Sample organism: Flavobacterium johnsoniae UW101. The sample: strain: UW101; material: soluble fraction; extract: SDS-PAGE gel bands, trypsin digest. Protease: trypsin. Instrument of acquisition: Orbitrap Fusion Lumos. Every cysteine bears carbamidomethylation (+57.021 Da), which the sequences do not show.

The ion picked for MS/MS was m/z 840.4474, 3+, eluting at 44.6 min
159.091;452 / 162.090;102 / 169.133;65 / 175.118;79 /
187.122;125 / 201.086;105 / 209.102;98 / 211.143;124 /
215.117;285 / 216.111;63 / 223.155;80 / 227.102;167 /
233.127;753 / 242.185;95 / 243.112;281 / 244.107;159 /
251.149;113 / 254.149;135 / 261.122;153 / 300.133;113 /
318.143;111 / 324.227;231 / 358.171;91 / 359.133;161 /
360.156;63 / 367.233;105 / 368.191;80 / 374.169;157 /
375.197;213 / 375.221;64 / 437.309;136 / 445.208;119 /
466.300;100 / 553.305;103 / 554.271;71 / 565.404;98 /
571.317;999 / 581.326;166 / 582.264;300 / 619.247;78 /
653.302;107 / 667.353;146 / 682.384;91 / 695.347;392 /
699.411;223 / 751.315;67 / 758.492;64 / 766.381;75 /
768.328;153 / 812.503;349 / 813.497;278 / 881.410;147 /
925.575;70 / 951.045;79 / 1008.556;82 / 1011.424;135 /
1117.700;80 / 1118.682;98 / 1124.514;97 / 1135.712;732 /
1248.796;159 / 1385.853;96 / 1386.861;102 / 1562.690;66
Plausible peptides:
1. (+42.01)-AFGWDAPEFAHLPLILKPVGNGK | leaning
Labelled peaks:
159.091;452 <imm W> / 162.090;102 <?> / 169.133;65 <?> / 175.118;79 <?> /
187.122;125 <?> / 201.086;105 <?> / 209.102;98 <int. AH> / 211.143;124 <int. LP> /
215.117;285 <?> / 216.111;63 <int. GW-CO> / 223.155;80 <int. HL-CO> / 227.102;167 <int. PE> /
233.127;753 <a2> / 242.185;95 <int. LK> / 243.112;281 <b2-H2O> / 244.107;159 <int. GW> /
251.149;113 <int. HL> / 254.149;135 <int. PVG> / 261.122;153 <b2> / 300.133;113 <b3-H2O> /
318.143;111 <b3> / 324.227;231 <int. LPL> / 358.171;91 <y4-NH3> / 359.133;161 <int. GWD> /
360.156;63 <?> / 367.233;105 <?> / 368.191;80 <int. PVGN> / 374.169;157 <int. PEF> /
375.197;213 <y4> / 375.221;64 <?> / 437.309;136 <int. LPLI> / 445.208;119 <int. APEF> /
466.300;100 <?> / 553.305;103 <?> / 554.271;71 <?> / 565.404;98 <int. PLILK> /
571.317;999 <y6> / 581.326;166 <?> / 582.264;300 <int. PEFAH> / 619.247;78 <b5> /
653.302;107 <?> / 667.353;146 <?> / 682.384;91 <y7-NH3> / 695.347;392 <int. PEFAHL> /
699.411;223 <y7> / 751.315;67 <?> / 758.492;64 <?> / 766.381;75 <?> /
768.328;153 <?> / 812.503;349 <?> / 813.497;278 <?> / 881.410;147 <?> /
925.575;70 <y9> / 951.045;79 <y18 2+> / 1008.556;82 <y19 2+> / 1011.424;135 <?> /
1117.700;80 <?> / 1118.682;98 <y11-NH3> / 1124.514;97 <?> / 1135.712;732 <y11> /
1248.796;159 <y12> / 1385.853;96 <y13> / 1386.861;102 <y13 13C> / 1562.690;66 <?>